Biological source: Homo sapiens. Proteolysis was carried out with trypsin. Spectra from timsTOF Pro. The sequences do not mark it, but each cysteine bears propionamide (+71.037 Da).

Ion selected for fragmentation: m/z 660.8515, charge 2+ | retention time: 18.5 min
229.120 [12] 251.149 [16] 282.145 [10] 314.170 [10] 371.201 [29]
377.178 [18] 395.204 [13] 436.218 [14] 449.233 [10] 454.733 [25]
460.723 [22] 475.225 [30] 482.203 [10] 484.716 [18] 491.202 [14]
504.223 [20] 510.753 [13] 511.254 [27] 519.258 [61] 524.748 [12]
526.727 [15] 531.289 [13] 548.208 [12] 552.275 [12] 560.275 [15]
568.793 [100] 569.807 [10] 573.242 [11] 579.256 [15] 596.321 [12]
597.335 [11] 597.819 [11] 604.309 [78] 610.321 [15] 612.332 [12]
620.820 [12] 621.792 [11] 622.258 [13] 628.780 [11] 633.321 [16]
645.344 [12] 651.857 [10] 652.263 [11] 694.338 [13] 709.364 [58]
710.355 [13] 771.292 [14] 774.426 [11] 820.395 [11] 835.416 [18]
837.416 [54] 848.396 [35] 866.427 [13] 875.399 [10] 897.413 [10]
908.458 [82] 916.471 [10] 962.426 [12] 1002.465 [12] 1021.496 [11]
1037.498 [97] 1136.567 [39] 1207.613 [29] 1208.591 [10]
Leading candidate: IAVEAQNKYER, probability 99%
PTMs: none
Mass error: +3.8 ppm
Matched intensity: 51%
Cleavages seen: 6 of 10
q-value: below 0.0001
Neutral mass: 1319.688 Da
Residues whose order the peaks leave open: N7-R11
Interpreted peaks:
229.120 [12][int VE] 251.149 [16][?] 282.145 [10][?] 314.170 [10][?] 371.201 [29][int QNK]
377.178 [18][?] 395.204 [13][?] 436.218 [14][?] 449.233 [10][?] 454.733 [25][y7++]
460.723 [22][?] 475.225 [30][?] 482.203 [10][?] 484.716 [18][?] 491.202 [14][?]
504.223 [20][?] 510.753 [13][?] 511.254 [27][?] 519.258 [61][y8++] 524.748 [12][?]
526.727 [15][?] 531.289 [13][?] 548.208 [12][?] 552.275 [12][?] 560.275 [15][y9-NH3++]
568.793 [100][y9++] 569.807 [10][?] 573.242 [11][?] 579.256 [15][?] 596.321 [12][?]
597.335 [11][?] 597.819 [11][?] 604.309 [78][y10++] 610.321 [15][?] 612.332 [12][b6]
620.820 [12][?] 621.792 [11][?] 622.258 [13][?] 628.780 [11][?] 633.321 [16][?]
645.344 [12][?] 651.857 [10][?] 652.263 [11][?] 694.338 [13][?] 709.364 [58][y5]
710.355 [13][?] 771.292 [14][?] 774.426 [11][?] 820.395 [11][y6-NH3] 835.416 [18][?]
837.416 [54][y6] 848.396 [35][?] 866.427 [13][?] 875.399 [10][?] 897.413 [10][?]
908.458 [82][y7] 916.471 [10][?] 962.426 [12][?] 1002.465 [12][?] 1021.496 [11][?]
1037.498 [97][y8] 1136.567 [39][y9] 1207.613 [29][y10] 1208.591 [10][?]